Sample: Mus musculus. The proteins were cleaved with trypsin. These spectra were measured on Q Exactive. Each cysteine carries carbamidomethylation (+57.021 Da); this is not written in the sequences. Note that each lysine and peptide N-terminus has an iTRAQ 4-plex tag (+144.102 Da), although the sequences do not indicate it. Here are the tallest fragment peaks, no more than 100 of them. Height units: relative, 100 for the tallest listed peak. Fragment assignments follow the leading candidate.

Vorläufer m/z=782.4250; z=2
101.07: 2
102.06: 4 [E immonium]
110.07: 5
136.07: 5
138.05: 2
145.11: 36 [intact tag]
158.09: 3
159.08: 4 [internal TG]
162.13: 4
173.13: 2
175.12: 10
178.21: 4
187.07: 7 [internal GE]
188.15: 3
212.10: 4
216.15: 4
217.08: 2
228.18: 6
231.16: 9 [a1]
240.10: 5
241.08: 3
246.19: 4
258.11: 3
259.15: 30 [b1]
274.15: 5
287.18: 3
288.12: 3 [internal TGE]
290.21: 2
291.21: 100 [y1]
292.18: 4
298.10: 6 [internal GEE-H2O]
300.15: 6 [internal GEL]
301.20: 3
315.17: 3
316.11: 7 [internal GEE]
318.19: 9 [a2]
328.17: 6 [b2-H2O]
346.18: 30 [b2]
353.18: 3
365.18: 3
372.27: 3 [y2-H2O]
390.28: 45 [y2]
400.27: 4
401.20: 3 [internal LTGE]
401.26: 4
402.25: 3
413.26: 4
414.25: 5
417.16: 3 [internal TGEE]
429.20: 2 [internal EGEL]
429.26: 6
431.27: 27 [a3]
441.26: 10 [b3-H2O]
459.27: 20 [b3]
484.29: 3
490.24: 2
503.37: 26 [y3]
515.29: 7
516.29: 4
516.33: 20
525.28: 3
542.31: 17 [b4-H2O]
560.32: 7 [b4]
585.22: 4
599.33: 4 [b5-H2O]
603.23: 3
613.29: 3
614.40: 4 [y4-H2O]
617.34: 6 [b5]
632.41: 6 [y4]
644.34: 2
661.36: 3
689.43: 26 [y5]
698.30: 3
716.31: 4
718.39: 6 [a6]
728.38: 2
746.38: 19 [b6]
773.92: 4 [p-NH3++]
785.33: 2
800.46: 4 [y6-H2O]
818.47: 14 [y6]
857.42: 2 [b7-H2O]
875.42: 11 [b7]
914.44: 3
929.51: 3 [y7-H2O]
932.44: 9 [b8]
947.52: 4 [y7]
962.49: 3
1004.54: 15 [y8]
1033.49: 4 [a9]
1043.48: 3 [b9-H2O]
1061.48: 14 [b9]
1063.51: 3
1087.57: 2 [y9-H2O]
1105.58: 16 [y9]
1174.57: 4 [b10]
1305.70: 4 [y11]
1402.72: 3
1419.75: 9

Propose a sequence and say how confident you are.
* NSLTGEEGELVK (99%)

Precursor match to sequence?
The error is -2.6 ppm relative to the theoretical m/z of 782.4270.

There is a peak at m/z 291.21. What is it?
The ion at m/z 291.21 is y1, corresponding to the last residue (K), charge 1+.